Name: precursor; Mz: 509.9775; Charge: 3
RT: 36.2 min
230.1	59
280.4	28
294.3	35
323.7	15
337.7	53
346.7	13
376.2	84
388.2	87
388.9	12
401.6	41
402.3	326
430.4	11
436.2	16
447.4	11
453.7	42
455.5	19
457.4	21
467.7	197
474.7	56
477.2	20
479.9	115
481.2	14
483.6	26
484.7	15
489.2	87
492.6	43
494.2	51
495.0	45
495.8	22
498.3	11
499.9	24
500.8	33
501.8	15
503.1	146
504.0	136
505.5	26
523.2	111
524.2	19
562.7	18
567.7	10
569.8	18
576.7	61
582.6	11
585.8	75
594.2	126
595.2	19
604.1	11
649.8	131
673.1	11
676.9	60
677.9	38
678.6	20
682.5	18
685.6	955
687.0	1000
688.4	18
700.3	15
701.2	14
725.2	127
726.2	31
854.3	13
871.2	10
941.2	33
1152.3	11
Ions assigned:
376.2 → y1
523.2 → y2
594.2 → y3
725.2 → y4
941.2 → y6
294.3 → b1++
337.7 → b2++
402.3 → b3++
467.7 → b4++
503.1 → b5++
576.7 → b6++
494.2 → b5-H2O++
524.2 → y2 iso1
595.2 → y3 iso1
726.2 → y4 iso1
Candidate peptides:
  (+229.16)-K(+229.16)SEMAFK(+229.16), probability 99%
Chemical formula: C61[13C]12H121N12[15N]3O17S; Mass error: +0.5 ppm; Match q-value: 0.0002; Source protein: Melanoma-associated antigen D1 (Maged1, Q9QYH6); Protein positions: 142-148; Species: Mus musculus

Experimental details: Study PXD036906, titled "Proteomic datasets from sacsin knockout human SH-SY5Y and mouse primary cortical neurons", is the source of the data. Taxon: Mus musculus. Enzyme: trypsin. Fragmented using CID. The fragment scans are low resolution (about ±0.5 m/z).